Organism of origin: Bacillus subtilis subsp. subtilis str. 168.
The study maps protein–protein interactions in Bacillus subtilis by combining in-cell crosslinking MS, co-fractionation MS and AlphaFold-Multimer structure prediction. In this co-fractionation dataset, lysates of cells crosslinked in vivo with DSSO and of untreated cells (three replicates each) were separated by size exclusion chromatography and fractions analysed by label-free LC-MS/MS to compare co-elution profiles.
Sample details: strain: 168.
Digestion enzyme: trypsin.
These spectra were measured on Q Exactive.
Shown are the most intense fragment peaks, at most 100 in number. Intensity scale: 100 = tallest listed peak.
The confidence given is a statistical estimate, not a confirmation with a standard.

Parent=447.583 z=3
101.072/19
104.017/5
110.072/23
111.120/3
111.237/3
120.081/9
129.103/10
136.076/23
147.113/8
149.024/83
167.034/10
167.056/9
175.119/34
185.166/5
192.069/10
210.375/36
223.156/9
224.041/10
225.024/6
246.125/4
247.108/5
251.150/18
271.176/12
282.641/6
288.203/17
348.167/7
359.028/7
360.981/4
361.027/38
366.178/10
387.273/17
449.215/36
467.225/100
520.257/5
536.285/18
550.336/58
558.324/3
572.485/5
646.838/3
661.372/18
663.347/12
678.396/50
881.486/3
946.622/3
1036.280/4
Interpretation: HLDTPVQYVIR
Estimated confidence: 99%
Close rivals: none
Mods: none
Share of listed intensity explained: 60%
Taxon: Bacillus subtilis
Interpreted peaks: 101.072 (imm. Q), 110.072 (imm. H), 136.076 (imm. Y), 175.119 (y1), 223.156 (a2), 251.150 (b2), 271.176 (y2-NH3), 282.641 (b5^2), 288.203 (y2), 348.167 (b3-H2O), 366.178 (b3), 387.273 (y3), 449.215 (b4-H2O), 467.225 (b4), 550.336 (y4), 661.372 (y5-NH3), 663.347 (b6), 678.396 (y5)